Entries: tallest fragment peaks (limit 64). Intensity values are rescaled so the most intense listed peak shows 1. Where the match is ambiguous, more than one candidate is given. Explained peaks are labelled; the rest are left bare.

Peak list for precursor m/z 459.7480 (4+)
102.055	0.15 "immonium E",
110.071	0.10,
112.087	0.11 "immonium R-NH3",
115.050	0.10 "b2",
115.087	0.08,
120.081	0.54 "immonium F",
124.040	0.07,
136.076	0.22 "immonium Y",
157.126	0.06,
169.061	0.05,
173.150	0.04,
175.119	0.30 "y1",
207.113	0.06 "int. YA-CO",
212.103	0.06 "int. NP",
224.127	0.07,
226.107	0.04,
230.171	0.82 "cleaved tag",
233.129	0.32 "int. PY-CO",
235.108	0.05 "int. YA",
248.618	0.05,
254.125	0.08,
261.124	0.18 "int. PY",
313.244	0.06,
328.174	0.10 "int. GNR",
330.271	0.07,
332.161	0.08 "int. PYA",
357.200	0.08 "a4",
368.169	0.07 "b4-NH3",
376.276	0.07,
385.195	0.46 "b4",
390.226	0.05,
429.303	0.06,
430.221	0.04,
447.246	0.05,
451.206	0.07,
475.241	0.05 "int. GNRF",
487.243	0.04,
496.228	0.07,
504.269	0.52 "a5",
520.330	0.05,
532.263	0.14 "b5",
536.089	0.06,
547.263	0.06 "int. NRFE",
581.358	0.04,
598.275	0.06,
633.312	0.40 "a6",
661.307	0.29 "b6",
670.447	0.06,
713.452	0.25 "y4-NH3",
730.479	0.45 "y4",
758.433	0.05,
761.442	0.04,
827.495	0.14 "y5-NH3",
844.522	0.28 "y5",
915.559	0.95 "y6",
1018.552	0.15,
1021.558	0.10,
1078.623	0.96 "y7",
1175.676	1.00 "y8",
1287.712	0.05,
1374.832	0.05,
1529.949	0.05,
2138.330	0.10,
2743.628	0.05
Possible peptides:
  GGNRFEPYANPTK[+229.1629]R, very strong, 99%
PTMs: a TMT 6/10/11-plex tag on K13; Theoretical neutral mass: 1834.9641 Da; Mass error: -0.7 ppm; Intensity explained: 81%; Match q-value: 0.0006; Protein match: Heterogeneous nuclear ribonucleoprotein M (HNRNPM, P52272); Protein positions: 57-70; Species: Homo sapiens; Observed mass: 1834.963 Da

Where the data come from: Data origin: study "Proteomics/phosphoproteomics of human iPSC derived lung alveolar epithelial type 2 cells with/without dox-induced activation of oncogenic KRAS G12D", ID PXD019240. Taxonomy: Homo sapiens. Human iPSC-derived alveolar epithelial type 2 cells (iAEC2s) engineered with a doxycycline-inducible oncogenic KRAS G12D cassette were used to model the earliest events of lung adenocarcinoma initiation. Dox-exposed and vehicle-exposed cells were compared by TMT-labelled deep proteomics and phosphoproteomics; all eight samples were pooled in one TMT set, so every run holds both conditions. The sample: strain: iPSC line with NKX2-1 GFP and SFTPC tdTomato reporters; material: iPSC-derived alveolar epithelial type 2 cells; genotype: doxycycline-inducible KRAS G12D in AAVS1; extract: whole proteome; tmt mix: doxycycline vs vehicle. Enzymatic digestion was performed using trypsin. Instrument | Q Exactive HF-X. These are deconvoluted peaks, so an ion of higher charge, the precursor included, can appear at its 1+ m/z.